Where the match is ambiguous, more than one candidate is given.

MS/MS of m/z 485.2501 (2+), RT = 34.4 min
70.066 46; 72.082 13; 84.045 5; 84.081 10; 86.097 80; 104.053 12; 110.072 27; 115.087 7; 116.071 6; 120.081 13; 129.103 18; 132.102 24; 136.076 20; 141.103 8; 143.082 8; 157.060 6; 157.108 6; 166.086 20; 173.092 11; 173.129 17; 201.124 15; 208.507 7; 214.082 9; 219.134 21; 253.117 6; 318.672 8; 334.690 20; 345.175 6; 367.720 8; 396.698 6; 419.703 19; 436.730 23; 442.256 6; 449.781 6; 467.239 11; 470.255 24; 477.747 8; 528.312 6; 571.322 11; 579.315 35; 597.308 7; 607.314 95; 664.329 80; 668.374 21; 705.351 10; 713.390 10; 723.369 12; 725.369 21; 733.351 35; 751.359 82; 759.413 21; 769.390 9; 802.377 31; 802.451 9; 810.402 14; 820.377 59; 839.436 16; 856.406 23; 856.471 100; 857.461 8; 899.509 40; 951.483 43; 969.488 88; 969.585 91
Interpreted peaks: 70.07 imm. P | 86.10 imm. L/I | 110.07 imm. H | 132.10 y_1 | 201.12 y_2-H2O | 219.13 y_2 | 345.18 y_4-H2O | 419.70 b_8++ | 470.26 b_4 | 579.32 a_5 | 607.31 b_5 | 664.33 b_6 | 733.35 b_7-H2O | 969.49 precursor
Proposed peptides: {"RPCLHGSSL": "99%"}
PTMs: none
Precursor mass error: -0.6 ppm
Share of listed intensity explained: 39%
Protein: E3 ubiquitin-protein ligase Arkadia (RNF111, Q6ZNA4)
Organism: Homo sapiens
Stretches of unproven order: R1-L4

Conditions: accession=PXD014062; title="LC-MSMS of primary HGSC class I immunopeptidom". Species: Homo sapiens. Conditions of this sample: material: ovarian tumor tissue; clinical group: high-grade serous ovarian carcinoma; extract: MHC class I immunoprecipitated peptides (W6/32). The peptides were not produced by a protease digestion step. Instrument of acquisition: Q Exactive HF.